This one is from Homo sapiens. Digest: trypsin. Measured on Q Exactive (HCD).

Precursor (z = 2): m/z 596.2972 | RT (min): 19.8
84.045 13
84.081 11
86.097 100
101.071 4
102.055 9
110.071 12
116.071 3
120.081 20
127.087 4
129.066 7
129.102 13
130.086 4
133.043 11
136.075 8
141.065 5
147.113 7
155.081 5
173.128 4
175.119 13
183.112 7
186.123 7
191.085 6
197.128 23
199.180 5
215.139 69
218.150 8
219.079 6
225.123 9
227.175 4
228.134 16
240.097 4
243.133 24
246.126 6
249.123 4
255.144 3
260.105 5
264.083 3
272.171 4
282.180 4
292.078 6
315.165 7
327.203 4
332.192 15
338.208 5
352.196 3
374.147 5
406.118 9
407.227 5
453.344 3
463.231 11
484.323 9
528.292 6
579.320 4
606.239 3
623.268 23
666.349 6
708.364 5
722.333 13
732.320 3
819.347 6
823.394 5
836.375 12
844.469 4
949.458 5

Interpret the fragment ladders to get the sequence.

The 2+ precursor ion, m/z 596.2972, has neutral mass 1190.580 Da.

For the y series, read from the C-terminus and start from water plus a proton (19.018):
y1 147.113: +128.095 = K
y2 218.150: +71.037 = A
y3 332.192: +114.042 = N
y4 463.231: +131.039 = M
y5 623.268: +160.037 = C(+57.02)
y6 722.333: +99.065 = V
y7 836.375: +114.042 = N
y8 949.458: +113.083 = L/I
What is left from the last y ion to MH+: 242.13 = tentatively E + L/I, or K + N, order unknown

The steps fix <gap 242.13>LNVC(cam)MNAK, where a mass stands for residues that they leave open. Mass does not tell L from I, so L stands for either.

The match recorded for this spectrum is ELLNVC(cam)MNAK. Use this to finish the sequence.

- EL: calculated 242.127, observed 242.13
The whole peptide comes to 1190.579 Da, against 1190.580 measured.

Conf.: 99%
Peak assignments: 147.113 y1; 218.150 y2; 332.192 y3; 463.231 y4; 623.268 y5; 722.333 y6; 836.375 y7; 949.458 y8; 243.133 b2; 129.102 y1-H2O; 130.086 y1-NH3; 315.165 y3-NH3; 606.239 y5-NH3; 819.347 y7-NH3; 225.123 b2-H2O; 338.208 b3-H2O; 102.055 a1; 215.139 a2; 199.180 int(LL-CO); 227.175 int(LL); 228.134 int(LN); 260.105 int(VC(cam)); 264.083 int(C(cam)M-CO); 292.078 int(C(cam)M); 327.203 int(LNV); 374.147 int(NVC(cam)); 406.118 int(C(cam)MN); 84.045 immonium E-H2O; 84.081 immonium K-NH3; 86.097 immonium L/I; 133.043 immonium C(cam)